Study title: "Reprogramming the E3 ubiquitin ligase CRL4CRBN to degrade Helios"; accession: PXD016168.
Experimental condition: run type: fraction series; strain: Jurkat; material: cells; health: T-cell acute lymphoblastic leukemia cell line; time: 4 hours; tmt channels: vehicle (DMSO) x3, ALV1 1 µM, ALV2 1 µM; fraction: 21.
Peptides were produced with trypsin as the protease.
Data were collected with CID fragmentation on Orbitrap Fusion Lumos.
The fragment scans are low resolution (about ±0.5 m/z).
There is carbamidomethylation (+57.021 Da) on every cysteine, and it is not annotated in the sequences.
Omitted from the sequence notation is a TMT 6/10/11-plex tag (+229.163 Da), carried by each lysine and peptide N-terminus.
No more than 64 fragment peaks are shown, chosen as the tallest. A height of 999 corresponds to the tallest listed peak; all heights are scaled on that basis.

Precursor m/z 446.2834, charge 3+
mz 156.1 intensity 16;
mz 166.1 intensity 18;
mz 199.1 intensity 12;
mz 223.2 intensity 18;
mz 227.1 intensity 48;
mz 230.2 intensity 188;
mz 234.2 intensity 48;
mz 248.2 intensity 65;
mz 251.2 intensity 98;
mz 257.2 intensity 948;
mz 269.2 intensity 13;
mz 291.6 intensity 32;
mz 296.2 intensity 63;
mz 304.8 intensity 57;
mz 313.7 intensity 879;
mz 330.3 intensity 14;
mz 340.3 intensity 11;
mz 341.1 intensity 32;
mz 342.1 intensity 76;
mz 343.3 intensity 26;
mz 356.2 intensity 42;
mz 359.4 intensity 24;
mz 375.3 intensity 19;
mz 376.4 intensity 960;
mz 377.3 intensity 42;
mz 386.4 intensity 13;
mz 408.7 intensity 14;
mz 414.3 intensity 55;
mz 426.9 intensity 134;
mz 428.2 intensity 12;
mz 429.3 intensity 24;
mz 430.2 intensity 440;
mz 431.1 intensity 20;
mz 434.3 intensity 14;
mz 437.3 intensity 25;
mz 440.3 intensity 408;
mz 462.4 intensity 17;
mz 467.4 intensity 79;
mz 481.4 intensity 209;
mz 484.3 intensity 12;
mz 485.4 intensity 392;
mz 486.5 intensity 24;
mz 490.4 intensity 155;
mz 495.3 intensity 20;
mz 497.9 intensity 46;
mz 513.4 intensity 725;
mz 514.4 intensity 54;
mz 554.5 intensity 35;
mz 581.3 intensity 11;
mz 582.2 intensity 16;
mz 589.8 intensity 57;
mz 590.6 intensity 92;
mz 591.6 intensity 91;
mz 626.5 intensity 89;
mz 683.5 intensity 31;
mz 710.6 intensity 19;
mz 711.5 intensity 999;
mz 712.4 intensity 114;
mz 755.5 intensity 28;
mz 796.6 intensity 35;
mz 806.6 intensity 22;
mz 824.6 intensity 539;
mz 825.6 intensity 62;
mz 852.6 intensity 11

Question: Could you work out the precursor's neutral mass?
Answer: That works out to 1335.828 Da: (m/z − 1.00728) × 3.

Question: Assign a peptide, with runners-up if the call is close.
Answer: {"IAAPELHK": "near certain"}

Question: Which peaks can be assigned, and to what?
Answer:
257.2 y2^2
291.6 b4^2
313.7 y3^2
356.2 b5^2
359.4 y1-NH3
376.4 y1
377.3 y1 M+1
414.3 b2
426.9 y5^2
440.3 precursor-H2O^3
467.4 b3-H2O
481.4 b7^2
485.4 b3
486.5 b3 M+1
497.9 y7^2
513.4 y2
514.4 y2 M+1
626.5 y3
711.5 b5
712.4 b5 M+1
755.5 y4
806.6 b6-H2O
824.6 b6
825.6 b6 M+1